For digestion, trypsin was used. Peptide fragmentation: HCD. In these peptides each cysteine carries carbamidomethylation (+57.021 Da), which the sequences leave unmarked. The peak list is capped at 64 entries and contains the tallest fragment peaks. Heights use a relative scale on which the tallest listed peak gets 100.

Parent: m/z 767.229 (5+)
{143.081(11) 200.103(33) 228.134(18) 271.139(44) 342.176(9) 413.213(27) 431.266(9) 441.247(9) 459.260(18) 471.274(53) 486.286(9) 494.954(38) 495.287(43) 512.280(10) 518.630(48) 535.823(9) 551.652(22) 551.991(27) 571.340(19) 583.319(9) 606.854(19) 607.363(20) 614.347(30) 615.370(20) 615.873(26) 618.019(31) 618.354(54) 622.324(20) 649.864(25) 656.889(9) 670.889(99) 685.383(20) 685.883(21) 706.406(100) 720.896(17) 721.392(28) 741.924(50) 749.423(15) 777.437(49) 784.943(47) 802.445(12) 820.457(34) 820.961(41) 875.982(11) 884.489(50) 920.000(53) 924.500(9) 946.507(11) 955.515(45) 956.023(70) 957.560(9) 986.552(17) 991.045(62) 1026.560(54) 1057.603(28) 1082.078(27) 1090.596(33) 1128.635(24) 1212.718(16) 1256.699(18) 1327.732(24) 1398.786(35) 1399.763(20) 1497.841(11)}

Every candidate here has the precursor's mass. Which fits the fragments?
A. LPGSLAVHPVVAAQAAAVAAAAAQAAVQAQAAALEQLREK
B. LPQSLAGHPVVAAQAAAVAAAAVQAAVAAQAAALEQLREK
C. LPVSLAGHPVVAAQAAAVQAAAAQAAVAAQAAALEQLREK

C - LPVSLAGHPVVAAQAAAVQAAAAQAAVAAQAAALEQLREK. The matched b and y ions number 16 for A, 14 for B and 26 for C.

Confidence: very strong, 99%
Peaks accounted for:
143.081	internal AA
200.103	internal AQ
228.134	internal VQ
271.139	internal AAQ
342.176	internal AAQA
486.286	b10++
535.823	b11++
571.340	b12++
606.854	b13++
670.889	b14++
706.406	b15++
741.924	b16++
749.423	y14++
777.437	b17++
784.943	y15++
802.445	y6
820.457	y16++
820.961	y16++ M+1
875.982	y17-NH3++
884.489	y17++
920.000	y18++
946.507	y19-H2O++
955.515	y19++
956.023	y19++ M+1
986.552	y8
991.045	y20++
1026.560	y21++
1057.603	y9
1082.078	y22-NH3++
1090.596	y22++
1128.635	y10
1212.718	b13
1256.699	y11
1327.732	y12
1398.786	y13
1497.841	y14